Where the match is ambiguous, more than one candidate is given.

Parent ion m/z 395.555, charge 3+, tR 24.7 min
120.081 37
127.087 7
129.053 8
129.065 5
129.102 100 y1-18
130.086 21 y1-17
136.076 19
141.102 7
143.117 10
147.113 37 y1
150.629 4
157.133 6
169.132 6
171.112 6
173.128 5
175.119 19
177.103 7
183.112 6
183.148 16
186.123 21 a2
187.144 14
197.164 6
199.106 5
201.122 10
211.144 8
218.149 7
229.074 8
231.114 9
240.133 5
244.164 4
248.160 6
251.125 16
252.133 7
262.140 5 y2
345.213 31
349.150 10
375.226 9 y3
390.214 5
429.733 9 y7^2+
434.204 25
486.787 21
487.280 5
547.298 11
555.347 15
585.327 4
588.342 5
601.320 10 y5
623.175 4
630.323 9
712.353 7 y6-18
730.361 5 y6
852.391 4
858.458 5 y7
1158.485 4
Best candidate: NVIKEPELDK (0.99)
Intensity explained: 35%
Cleavages seen: 6 of 9
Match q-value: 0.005
Residues whose order the peaks leave open: N1-I3, P6-E7

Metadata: Taxon: Arabidopsis thaliana. The protease used was trypsin. The fragmentation method was HCD, and the measurements were made on Orbitrap Exploris 480.